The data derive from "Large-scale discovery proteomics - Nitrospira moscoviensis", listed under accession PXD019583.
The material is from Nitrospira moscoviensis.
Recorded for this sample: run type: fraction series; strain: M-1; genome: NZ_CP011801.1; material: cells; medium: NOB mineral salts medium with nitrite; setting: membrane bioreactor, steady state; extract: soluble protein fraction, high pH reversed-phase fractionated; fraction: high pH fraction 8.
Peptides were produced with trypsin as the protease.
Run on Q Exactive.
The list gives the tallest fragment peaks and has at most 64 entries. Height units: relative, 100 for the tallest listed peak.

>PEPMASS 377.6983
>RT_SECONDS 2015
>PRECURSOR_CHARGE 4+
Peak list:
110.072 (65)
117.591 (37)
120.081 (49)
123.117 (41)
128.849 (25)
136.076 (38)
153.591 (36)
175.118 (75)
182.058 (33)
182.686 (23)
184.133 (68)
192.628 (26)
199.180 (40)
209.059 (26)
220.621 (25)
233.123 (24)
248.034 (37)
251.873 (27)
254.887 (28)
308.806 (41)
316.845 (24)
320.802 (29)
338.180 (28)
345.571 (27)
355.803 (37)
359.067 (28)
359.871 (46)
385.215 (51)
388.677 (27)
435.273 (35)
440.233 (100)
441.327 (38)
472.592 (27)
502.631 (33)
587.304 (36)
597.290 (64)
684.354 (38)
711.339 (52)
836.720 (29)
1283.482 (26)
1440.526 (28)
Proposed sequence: LLRDPDNPFHQR - good
Modified residues: none | Chemical formula: C66H102N22O19 | Mass error: -3.4 ppm | Matched intensity: 31% | Backbone bonds with an ion: 4 of 11
Fragment ions: 110.07 immonium H, 120.08 immonium F, 175.12 y(1), 199.18 a(2), 220.62 y(3)++, 385.22 internal-LRD, 440.23 y(3), 587.30 y(4), 684.35 y(5)